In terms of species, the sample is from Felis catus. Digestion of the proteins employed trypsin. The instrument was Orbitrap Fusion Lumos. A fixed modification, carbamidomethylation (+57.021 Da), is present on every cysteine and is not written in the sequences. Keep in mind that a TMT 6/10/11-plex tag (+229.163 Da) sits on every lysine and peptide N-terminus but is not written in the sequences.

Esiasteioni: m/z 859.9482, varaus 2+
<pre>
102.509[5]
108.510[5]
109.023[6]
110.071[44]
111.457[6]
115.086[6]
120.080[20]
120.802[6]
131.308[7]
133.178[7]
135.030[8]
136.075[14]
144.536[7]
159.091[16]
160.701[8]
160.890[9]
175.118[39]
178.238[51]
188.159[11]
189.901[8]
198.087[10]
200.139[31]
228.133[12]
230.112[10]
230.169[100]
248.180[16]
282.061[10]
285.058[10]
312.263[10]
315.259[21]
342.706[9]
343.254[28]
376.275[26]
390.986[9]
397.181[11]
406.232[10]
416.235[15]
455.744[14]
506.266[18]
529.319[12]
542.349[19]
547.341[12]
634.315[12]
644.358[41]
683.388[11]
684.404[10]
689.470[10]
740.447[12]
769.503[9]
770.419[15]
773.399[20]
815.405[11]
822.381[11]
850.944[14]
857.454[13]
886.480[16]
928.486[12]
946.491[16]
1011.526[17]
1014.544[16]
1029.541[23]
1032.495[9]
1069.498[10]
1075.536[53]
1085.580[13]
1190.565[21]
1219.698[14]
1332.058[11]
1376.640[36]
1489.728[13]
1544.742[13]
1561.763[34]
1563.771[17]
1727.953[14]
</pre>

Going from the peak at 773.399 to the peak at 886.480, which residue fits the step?
The observed gap, 113.081, agrees with the residue mass of leucine or isoleucine (L/I), 113.084.

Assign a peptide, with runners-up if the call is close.
LWDELQATTQER
Probability correct: 99%

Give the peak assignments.
ion	m/z
immonium W	159.091
y1+	175.118
whole tag	230.169
a1+	315.259
b1+	343.254
y5+	634.315
b3+	644.358
b4+	773.399
y7-H2O+	815.405
precursor-H2O++	850.944
b5+	886.480
y8-H2O+	928.486
y8+	946.491
b6+	1014.544
y9+	1075.536
b7+	1085.580
y10+	1190.565
y11+	1376.640

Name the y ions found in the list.
y1, y5, y8, y9, y10 and y11.

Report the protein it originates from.
Spectrin beta chain (SPTB, A0ABI8ABE0), residues 1360 to 1371.

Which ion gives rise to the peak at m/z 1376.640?
The signal at m/z 1376.640 is annotated y11+: the last 11 residues (WDELQATTQER), charge 1+.

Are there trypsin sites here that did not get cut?
No site was missed.